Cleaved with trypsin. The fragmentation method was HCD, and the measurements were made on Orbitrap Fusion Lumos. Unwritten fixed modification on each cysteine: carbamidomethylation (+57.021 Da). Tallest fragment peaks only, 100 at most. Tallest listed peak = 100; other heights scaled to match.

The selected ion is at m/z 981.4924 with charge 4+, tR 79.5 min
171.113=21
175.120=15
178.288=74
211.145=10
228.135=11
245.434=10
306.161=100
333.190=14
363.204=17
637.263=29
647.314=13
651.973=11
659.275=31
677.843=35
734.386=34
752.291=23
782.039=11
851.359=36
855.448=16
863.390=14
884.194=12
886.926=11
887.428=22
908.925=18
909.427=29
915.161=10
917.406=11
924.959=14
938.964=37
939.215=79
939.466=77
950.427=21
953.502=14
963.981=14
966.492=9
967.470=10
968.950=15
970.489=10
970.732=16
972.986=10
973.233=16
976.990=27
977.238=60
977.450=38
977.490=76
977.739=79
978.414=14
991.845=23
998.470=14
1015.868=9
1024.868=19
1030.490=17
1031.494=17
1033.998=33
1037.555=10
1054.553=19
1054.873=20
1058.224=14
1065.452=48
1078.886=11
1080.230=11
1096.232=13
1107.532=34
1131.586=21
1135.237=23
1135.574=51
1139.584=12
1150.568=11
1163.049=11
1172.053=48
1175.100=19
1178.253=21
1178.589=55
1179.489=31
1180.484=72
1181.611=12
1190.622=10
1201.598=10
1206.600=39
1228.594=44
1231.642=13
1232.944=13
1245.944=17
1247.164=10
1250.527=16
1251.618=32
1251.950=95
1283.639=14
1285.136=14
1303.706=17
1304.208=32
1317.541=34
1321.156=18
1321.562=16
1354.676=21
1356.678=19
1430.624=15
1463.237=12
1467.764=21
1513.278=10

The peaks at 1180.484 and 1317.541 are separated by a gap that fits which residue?
Gap 137.057: histidine (H), residue mass 137.059.

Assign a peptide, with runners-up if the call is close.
{"AVGYEGNAHVTIAALIEFIHTATLLHDDVVDESDMR": "99%"}

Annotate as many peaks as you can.
b2+ = 171.11 | y1+ = 175.12 | b3+ = 228.14 | y2+ = 306.16 | y5+ = 637.26 | y17+++ = 651.97 | y11++ = 659.28 | b14++ = 677.84 | b15++ = 734.39 | y6+ = 752.29 | y7+ = 851.36 | b17++ = 855.45 | y16++ = 908.93 | y16++ 13C = 909.43 | b26+++ = 915.16 | y34++++ = 938.96 | y34++++ 13C = 939.22 | y34++++ 13C2 = 939.47 | y8+ = 950.43 | b27+++ = 953.50 | y17-NH3++ = 968.95 | prec-H2O++++ = 976.99 | prec-NH3++++ = 977.24 | y17++ = 977.45 | prec-NH3++++ 13C = 977.49 | prec-NH3++++ 13C2 = 977.74 | b28+++ = 991.85 | b10+ = 998.47 | b29+++ = 1024.87 | y18++ = 1034.00 | y9+ = 1065.45 | b31+++ = 1096.23 | y19++ = 1107.53 | b22-NH3++ = 1131.59 | y31+++ = 1135.24 | y31+++ 13C = 1135.57 | y20-H2O++ = 1163.05 | y20++ = 1172.05 | y32+++ = 1178.25 | y32+++ 13C = 1178.59 | y10+ = 1180.48 | b23-H2O++ = 1181.61 | b23++ = 1190.62 | b34+++ = 1206.60 | y21++ = 1228.59 | b24++ = 1247.16 | y34+++ = 1251.62 | y34+++ 13C = 1251.95 | b13+ = 1283.64 | y22++ = 1285.14 | b25++ = 1303.71 | b25++ 13C = 1304.21 | y11+ = 1317.54 | b14+ = 1354.68 | y12+ = 1430.62 | y26++ = 1463.24 | b15+ = 1467.76
Probable co-eluting peptide: LSNDELNMLGEM[+15.9949]IGEQDIEPLLQAANSDSEDAQSAR, charge 4, m/z 980.71; its peaks: y3+ = 333.19 | y6+ = 647.31 | y8+ = 863.39 | b8+ = 917.41 | y9+ = 978.41 | b9+ = 1030.49 | y11+ = 1179.49 | y12+ = 1250.53 | y13+ = 1321.56